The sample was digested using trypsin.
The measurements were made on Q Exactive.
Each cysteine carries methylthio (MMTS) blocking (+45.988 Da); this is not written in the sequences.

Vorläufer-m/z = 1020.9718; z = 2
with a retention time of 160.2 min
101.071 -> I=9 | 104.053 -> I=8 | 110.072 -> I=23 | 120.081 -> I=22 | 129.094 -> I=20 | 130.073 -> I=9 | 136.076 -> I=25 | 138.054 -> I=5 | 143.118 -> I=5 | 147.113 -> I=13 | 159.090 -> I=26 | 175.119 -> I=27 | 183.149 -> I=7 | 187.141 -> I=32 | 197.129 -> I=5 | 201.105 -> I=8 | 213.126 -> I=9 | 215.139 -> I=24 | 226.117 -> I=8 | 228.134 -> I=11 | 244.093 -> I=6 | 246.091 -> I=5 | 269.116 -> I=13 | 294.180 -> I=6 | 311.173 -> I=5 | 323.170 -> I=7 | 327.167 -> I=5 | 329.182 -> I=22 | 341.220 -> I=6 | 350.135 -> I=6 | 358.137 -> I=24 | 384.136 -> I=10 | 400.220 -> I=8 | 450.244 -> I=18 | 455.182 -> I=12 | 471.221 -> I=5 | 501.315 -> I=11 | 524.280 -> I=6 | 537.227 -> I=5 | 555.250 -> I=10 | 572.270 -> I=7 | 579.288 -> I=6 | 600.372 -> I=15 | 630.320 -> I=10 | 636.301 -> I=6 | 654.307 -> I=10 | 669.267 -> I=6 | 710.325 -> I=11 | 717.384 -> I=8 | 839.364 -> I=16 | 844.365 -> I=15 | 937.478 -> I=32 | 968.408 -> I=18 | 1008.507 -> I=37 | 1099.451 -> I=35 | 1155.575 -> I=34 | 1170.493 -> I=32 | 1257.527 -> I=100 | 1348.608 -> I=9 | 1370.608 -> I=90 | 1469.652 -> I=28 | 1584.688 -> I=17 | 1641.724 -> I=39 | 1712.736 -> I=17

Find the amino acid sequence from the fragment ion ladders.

Precursor m/z 1020.9718 at 2+ works out to 2039.929 Da neutral mass.

Series: y; read from: C-terminus; start: water plus a proton (19.018):
y1 175.119: +156.101 = R
y3 450.244: +275.125 = a gap, perhaps F + Q, or K + M(+15.99)
y4 579.288: +129.044 = E
y5 710.325: +131.037 = M
y6 839.364: +129.039 = E
y7 968.408: +129.044 = E
y8 1099.451: +131.043 = M
y9 1170.493: +71.042 = A
y10 1257.527: +87.034 = S
y11 1370.608: +113.081 = L/I
y13 1584.688: +214.080 = a gap, perhaps D + V
y14 1641.724: +57.036 = G
Subtracting the last y ion from MH+: 399.21 = a gap, not read here

b series | from N-terminus | start H+ (1.007):
b2 215.139: +214.132 = a gap, perhaps L/I + T
b3 329.182: +114.043 = N
b4 400.220: +71.038 = A
b6 572.270: +172.050 = a gap, perhaps D + G

Joining the ladders at b 572.270 and y 1584.688: 115.01 = D
Joining the ladders at b 572.270 and y 1370.608: 99.07 = V

The steps fix [214.132]NAGDVLSAMEEME[275.125]R, where a mass stands for residues that they leave open. Mass does not tell L from I, so L stands for either.

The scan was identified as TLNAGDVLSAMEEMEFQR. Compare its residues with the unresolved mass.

TL weighs 214.132, for the gap of 214.132.
FQ weighs 275.127, for the gap of 275.125.
Calculated mass 2039.929 Da; observed 2039.929 Da.

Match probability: 0.99
Assignments: 175.119: y1+, 450.244: y3+, 579.288: y4+, 710.325: y5+, 839.364: y6+, 968.408: y7+, 1099.451: y8+, 1170.493: y9+, 1257.527: y10+, 1370.608: y11+, 1469.652: y12+, 1584.688: y13+, 1641.724: y14+, 1712.736: y15+, 215.139: b2+, 329.182: b3+, 400.220: b4+, 572.270: b6+, 197.129: b2-H2O+, 311.173: b3-H2O+, 555.250: b6-NH3+, 654.307: b7-NH3+, 187.141: a2+, 228.134: internal-LN, 244.093: internal-AGD, 358.137: internal-NAGD, 101.071: imm(Q), 104.053: imm(M), 120.081: imm(F)